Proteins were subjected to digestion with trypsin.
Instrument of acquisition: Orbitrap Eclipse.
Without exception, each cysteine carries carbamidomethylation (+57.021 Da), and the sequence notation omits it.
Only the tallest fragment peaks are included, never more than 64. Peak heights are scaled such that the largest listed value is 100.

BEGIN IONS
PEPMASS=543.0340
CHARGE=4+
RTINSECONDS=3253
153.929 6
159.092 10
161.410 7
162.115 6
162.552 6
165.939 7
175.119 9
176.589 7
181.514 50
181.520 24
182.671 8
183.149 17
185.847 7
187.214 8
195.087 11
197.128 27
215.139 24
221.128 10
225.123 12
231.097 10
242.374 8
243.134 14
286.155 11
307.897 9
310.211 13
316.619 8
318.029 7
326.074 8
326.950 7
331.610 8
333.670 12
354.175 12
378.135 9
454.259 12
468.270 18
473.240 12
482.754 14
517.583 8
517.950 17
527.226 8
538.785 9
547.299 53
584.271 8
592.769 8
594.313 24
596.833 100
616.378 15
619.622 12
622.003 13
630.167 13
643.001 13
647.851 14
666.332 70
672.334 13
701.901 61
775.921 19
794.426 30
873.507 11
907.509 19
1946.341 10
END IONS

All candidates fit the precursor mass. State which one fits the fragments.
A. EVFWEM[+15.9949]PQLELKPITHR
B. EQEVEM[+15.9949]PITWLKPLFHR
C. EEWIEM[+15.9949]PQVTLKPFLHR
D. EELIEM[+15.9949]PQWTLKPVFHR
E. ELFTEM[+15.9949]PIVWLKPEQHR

Best fit: E
The number of matched b and y ions is 1 for A, 1 for B, 1 for C, 1 for D and 12 for E.

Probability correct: 0.99
Explained peaks: 159.092 is Imm-W, 175.119 is y1, 215.139 is a2, 225.123 is b2-H2O, 231.097 is int. TE, 243.134 is b2, 286.155 is int. VW, 310.211 is int. PIV, 333.670 is y5++, 378.135 is int. TEM[+15.9949], 454.259 is y7++, 468.270 is y11+++, 473.240 is b4-H2O, 547.299 is y8++, 596.833 is y9++, 643.001 is y15+++, 666.332 is y5, 701.901 is y11++, 794.426 is y6, 907.509 is y7